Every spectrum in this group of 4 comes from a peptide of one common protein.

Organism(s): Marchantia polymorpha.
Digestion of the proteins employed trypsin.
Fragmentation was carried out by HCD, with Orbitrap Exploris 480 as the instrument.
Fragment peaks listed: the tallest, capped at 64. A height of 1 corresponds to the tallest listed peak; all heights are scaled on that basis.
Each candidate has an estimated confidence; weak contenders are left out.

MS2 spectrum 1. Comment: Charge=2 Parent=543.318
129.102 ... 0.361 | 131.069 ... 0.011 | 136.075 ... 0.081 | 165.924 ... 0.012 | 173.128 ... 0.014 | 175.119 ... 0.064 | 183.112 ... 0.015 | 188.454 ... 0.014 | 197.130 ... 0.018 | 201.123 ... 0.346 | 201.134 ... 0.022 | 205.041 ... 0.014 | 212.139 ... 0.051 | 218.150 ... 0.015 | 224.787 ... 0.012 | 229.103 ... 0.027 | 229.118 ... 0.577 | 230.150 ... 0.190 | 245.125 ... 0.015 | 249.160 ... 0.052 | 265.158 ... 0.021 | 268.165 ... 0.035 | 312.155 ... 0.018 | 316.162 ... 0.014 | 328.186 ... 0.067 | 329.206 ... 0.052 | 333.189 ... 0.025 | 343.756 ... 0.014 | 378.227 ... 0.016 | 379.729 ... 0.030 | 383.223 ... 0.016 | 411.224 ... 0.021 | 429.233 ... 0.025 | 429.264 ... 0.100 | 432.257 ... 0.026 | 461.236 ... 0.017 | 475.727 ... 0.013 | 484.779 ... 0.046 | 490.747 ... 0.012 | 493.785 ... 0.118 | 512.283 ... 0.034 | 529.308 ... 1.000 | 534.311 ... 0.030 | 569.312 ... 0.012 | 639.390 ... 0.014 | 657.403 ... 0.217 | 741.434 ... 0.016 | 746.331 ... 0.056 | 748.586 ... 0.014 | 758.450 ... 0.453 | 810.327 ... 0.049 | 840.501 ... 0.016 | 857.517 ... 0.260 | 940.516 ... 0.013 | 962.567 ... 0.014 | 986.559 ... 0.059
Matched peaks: 175.12 [y1]; 197.13 [internal-PV]; 201.12 [a2]; 212.14 [internal-TK-H2O]; 229.12 [b2]; 230.15 [internal-TK]; 245.13 [y2-NH3]; 265.16 [y5(2+)]; 268.17 [internal-PVA]; 316.16 [y3-NH3]; 328.19 [b3]; 329.21 [y6(2+)]; 333.19 [y3]; 379.73 [y7(2+)]; 411.22 [b4-H2O]; 429.23 [b4]; 429.26 [y8(2+)]; 432.26 [y4]; 484.78 [y9-H2O(2+)]; 493.79 [y9(2+)]; 512.28 [y5-NH3]; 529.31 [y5]; 534.31 [parent-H2O(2+)]; 639.39 [y6-H2O]; 657.40 [y6]; 758.45 [y7]; 857.52 [y8]; 986.56 [y9]
Match: VEVTKPVASR (near certain, 99%)

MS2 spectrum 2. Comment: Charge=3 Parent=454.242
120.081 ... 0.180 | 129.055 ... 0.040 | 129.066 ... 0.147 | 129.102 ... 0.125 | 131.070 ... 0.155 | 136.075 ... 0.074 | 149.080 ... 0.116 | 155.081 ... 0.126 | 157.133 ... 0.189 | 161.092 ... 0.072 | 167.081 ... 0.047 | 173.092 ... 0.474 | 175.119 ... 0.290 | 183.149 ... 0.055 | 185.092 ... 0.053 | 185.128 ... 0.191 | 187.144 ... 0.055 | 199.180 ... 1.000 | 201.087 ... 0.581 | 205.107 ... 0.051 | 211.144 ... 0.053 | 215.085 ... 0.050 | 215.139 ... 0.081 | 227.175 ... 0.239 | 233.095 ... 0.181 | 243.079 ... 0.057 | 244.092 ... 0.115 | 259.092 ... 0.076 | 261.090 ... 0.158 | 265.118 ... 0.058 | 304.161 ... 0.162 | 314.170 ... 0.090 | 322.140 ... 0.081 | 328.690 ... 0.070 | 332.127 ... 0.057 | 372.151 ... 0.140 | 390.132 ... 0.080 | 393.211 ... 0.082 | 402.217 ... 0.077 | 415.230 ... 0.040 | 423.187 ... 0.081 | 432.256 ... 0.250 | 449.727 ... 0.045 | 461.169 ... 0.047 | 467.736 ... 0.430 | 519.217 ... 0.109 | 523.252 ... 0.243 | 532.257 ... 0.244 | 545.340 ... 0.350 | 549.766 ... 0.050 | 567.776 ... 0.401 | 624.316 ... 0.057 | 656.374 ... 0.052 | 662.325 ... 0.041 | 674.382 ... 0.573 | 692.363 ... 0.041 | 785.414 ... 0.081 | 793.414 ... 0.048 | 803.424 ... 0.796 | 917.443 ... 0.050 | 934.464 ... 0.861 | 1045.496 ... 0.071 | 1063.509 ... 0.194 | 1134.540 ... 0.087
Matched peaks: 157.13 [internal-LA-CO]; 173.09 [internal-AE-CO]; 175.12 [y1]; 185.13 [internal-LA]; 199.18 [a2]; 201.09 [internal-AE]; 227.18 [b2]; 233.10 [internal-EM-CO]; 243.08 [internal-EM-H2O]; 259.09 [internal-EE]; 261.09 [internal-EM]; 304.16 [y2]; 314.17 [internal-LAE]; 328.69 [y5-H2O(2+)]; 332.13 [internal-AEM]; 390.13 [internal-EME]; 393.21 [y6-H2O(2+)]; 402.22 [y6(2+)]; 415.23 [y3-NH3]; 432.26 [y3]; 461.17 [internal-AEME]; 467.74 [y7(2+)]; 523.25 [y8-H2O(2+)]; 532.26 [y8(2+)]; 545.34 [y4]; 567.78 [y9(2+)]; 624.32 [y10(2+)]; 656.37 [y5-H2O]; 674.38 [y5]; 785.41 [y6-H2O]; 803.42 [y6]; 917.44 [y7-NH3]; 934.46 [y7]; 1045.50 [y8-H2O]; 1063.51 [y8]; 1134.54 [y9]
Match: LLAEMEELKER (near certain, 99%)

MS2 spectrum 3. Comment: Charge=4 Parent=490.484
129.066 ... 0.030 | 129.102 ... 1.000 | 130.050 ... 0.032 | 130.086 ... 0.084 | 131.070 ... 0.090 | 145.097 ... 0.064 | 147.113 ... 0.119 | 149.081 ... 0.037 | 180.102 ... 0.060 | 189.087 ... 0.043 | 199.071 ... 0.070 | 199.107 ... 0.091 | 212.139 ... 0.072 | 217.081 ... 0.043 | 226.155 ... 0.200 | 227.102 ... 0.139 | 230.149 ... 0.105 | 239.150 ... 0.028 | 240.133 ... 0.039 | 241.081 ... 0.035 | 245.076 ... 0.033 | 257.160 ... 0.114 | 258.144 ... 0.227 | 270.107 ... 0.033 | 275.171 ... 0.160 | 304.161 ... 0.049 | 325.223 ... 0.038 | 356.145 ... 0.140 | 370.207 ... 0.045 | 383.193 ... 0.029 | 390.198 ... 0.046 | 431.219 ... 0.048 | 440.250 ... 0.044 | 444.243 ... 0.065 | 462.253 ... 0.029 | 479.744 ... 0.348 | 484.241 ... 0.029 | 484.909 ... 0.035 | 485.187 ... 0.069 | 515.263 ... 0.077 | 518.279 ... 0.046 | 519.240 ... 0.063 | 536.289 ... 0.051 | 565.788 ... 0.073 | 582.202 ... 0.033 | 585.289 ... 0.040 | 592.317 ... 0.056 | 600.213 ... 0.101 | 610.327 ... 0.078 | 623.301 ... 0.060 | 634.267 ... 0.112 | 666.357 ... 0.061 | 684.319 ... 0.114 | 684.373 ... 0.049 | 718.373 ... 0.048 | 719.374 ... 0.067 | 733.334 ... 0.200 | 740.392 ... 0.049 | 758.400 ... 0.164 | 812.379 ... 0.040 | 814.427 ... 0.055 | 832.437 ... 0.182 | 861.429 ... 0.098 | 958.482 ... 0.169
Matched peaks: 129.10 [y1-H2O]; 130.09 [y1-NH3]; 147.11 [y1]; 212.14 [b2-H2O]; 230.15 [b2]; 257.16 [y2-H2O]; 258.14 [y2-NH3]; 275.17 [y2]; 325.22 [internal-PKV]; 356.15 [internal-PEE]; 390.20 [y3]; 431.22 [y7(2+)]; 440.25 [internal-PKVD]; 479.74 [y8(2+)]; 484.24 [internal-KPEE]; 485.19 [internal-PEEE]; 515.26 [y9(2+)]; 519.24 [y4]; 565.79 [y10(2+)]; 585.29 [b5]; 600.21 [internal-PEEED]; 623.30 [y11(2+)]; 634.27 [y5]; 684.32 [internal-PKVDED]; 733.33 [y6]; 861.43 [y7]; 958.48 [y8]
Match: TKPEEEDTAPKVDEDQK (near certain, 99%)

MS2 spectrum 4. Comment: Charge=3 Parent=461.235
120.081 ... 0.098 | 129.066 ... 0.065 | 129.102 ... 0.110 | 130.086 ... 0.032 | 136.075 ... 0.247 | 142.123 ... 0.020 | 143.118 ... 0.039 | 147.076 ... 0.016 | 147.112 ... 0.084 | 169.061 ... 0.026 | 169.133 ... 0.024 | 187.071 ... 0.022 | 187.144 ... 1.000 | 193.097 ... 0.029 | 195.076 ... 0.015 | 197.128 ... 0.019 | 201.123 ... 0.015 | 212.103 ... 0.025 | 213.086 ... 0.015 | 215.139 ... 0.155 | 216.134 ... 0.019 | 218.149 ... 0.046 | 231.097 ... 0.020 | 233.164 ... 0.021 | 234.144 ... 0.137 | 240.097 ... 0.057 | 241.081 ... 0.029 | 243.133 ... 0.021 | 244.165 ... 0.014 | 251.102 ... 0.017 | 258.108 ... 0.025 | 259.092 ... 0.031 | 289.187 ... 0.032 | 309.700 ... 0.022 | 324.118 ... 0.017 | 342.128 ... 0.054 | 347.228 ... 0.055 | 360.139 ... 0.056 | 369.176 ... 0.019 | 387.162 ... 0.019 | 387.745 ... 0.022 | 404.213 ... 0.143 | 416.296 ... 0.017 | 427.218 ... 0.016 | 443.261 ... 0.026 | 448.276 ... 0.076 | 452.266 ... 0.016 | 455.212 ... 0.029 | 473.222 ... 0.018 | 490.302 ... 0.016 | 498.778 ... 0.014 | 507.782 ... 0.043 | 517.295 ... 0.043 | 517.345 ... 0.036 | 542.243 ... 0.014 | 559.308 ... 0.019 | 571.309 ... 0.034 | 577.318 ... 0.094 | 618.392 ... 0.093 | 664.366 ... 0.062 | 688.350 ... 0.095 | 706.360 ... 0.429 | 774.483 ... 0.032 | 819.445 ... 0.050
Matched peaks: 129.10 [y1-H2O]; 130.09 [y1-NH3]; 136.08 [Y immonium]; 147.11 [y1]; 169.06 [b2-H2O]; 187.07 [b2]; 309.70 [y5(2+)]; 387.75 [y7(2+)]; 416.30 [y3]; 443.26 [y8-H2O(2+)]; 452.27 [y8(2+)]; 507.78 [y9-H2O(2+)]; 517.35 [y4]; 618.39 [y5]; 774.48 [y7]
Match: EGYEEGVTTLRK (near certain, 99%)

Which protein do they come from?
Putative rRNA methyltransferase (AXG93_1774s1070, A0A176W1Q6).

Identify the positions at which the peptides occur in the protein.
VEVTKPVASR (206-215), EGYEEGVTTLRK (268-279), TKPEEEDTAPKVDEDQK (361-377), LLAEMEELKER (378-388).

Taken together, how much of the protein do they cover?
50 of 866 residues; coverage 6%.